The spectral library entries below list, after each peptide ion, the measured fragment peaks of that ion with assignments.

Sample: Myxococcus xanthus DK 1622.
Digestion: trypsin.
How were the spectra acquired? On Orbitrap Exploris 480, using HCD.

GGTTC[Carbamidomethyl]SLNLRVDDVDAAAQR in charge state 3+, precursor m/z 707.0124
271.140 68 int(AAQ)
281.125 65
299.136 134 b4-18
346.144 205
348.143 72
403.173 61
429.181 145
431.176 90
445.253 64 y4
447.192 183
449.189 107
482.244 65
482.745 172
483.246 194
516.287 150 y5
533.271 92
533.773 110
541.954 101
574.301 52
586.370 70
599.323 89
608.314 150 y11(2+)
626.330 59
631.324 157 y6
642.359 409
648.340 88
656.353 62
656.858 788
656.990 86
662.995 89
664.847 116 y12(2+)
688.344 78
689.338 134
695.007 144
697.333 187
697.836 203
701.011 134 prec-18(3+)
721.873 232 y13(2+)
728.374 84
730.386 94 y7
739.379 76
761.341 54
778.414 230 y14(2+)
812.422 211
813.437 64
821.930 727 y15(2+)
845.417 65 y8
885.534 76
901.947 746 y16(2+)
926.377 77
946.000 53
952.467 314 y17(2+)
963.481 419
964.483 812
965.486 999
997.423 76
1000.563 53
1064.527 64
1065.534 178
1066.529 220
1086.595 52
1087.591 226
1088.609 84
1215.655 137
Confidence: confident